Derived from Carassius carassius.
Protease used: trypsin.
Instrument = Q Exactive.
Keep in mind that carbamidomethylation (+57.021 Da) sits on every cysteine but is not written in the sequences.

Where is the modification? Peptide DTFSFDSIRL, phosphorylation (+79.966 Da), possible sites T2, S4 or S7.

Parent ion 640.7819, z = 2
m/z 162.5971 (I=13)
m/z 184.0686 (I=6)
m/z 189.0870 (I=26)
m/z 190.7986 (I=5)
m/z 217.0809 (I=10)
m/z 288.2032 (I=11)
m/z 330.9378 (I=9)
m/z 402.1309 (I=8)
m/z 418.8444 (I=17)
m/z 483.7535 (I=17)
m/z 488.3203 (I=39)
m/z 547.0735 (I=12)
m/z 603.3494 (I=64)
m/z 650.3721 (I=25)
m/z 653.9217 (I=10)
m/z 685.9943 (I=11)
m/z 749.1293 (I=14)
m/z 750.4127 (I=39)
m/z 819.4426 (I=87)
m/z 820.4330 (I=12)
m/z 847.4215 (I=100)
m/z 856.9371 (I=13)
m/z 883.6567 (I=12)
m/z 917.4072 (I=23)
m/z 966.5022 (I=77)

A modification at S4 accounts for b2 at 217.0809 and y7 at 917.4072, whereas one at T2 does not. Ion(s) y4 at 488.3203, y5 at 603.3494 and y6 at 750.4127: match for S4, no match for S7. The modification resides on S4; written in full, DTFS[Phospho]FDSIRL.

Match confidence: 0.99
Annotated peaks: 288.2032 = y2, 488.3203 = y4, 603.3494 = y5, 750.4127 = y6, 917.4072 = y7, 217.0809 = b2, 819.4426 = y7-H3PO4, 966.5022 = y8-H3PO4, 483.7535 = y8-H3PO4++, 189.0870 = a2